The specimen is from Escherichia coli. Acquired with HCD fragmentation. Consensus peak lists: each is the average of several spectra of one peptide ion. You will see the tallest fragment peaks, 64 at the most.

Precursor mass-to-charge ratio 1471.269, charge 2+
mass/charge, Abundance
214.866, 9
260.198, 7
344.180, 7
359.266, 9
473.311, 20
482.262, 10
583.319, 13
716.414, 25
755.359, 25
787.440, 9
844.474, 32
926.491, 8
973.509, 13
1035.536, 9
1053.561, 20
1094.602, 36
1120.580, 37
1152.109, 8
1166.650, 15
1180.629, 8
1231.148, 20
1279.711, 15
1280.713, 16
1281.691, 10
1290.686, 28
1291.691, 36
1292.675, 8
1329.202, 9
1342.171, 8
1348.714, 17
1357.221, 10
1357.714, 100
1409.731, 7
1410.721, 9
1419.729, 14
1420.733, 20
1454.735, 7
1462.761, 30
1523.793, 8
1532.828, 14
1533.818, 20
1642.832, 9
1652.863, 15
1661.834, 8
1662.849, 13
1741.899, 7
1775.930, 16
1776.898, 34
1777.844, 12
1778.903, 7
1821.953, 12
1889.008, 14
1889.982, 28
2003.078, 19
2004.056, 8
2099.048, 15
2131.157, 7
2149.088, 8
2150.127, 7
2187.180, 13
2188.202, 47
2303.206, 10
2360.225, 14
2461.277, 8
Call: LDGPVTGN(deam)GKIINELEGIFEGAGWNVIK [99%]
Monoisotopic mass: 2940.5233 Da
Backbone bonds with an ion: 18 of 27
From protein: Pyruvate dehydrogenase E1 component (aceE, P0AFG8)
Residues: 265-292
Organism: Escherichia coli
Residues the ladder does not order: L1-D2, G3-V5, G7-N8, G9-I11, G17-I18, G23-W24, I27-K28
Peak identities: y2 (260.198), y3 (359.266), y4 (473.311), b5 (482.262), b6 (583.319), y6 (716.414), b8 (755.359), y7 (787.440), y8 (844.474), y9 (973.509), b11-H2O (1035.536), b11 (1053.561), y10 (1120.580), b12 (1166.650), b13 (1280.713), y12 (1290.686), y12 isotope (1291.691), y12 2nd isotope (1292.675), y26-NH3++ (1348.714), y26++ (1357.221), b14 (1409.731), b14 isotope (1410.721), y13 (1419.729), y13 isotope (1420.733), p-NH3++ (1462.761), y14 (1532.828), y14 isotope (1533.818), y15 (1661.834), y15 isotope (1662.849), y16 (1775.930), b18 (1821.953), y17 (1889.008), y17 isotope (1889.982), y20 (2187.180)